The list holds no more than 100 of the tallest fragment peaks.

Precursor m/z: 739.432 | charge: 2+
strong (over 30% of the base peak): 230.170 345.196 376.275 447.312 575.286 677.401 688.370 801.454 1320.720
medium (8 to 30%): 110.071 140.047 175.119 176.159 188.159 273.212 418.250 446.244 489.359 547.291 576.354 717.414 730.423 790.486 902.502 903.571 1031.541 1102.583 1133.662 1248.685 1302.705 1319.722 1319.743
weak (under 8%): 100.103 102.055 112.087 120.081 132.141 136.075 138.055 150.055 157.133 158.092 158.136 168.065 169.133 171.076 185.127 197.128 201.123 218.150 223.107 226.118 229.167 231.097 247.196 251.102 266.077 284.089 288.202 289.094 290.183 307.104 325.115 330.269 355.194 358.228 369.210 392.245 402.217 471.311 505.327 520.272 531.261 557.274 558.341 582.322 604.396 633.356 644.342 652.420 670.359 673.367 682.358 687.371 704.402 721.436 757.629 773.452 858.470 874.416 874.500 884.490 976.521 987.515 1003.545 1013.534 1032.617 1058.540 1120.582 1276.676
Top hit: [TMT6plex]-DTELLTEAK[TMT6plex]
Reliability: 0.99
Bonds covered: 8 of 8
Species: Nematostella vectensis
Interpreted peaks: imm. E at 102.06 | whole tag at 230.17 | internal-TE at 231.10 | b1 at 345.20 | y1 at 376.28 | a2 at 418.25 | b2 at 446.24 | y2 at 447.31 | a3 at 547.29 | b3-H2O at 557.27 | y3-H2O at 558.34 | b3 at 575.29 | y3 at 576.35 | b4-H2O at 670.36 | y4 at 677.40 | b4 at 688.37 | precursor-H2O++ at 730.42 | y5-NH3 at 773.45 | y5 at 790.49 | b5 at 801.45 | b6-H2O at 884.49 | b6 at 902.50 | y6 at 903.57 | a7 at 1003.55 | b7-H2O at 1013.53 | b7 at 1031.54 | y7 at 1032.62 | b8 at 1102.58 | y8 at 1133.66

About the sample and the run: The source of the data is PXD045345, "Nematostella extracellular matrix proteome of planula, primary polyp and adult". Sample species: Nematostella vectensis. Experimental condition: material: decellularized mesoglea (extracellular matrix). Digestion enzyme: trypsin. Which instrument? Q Exactive.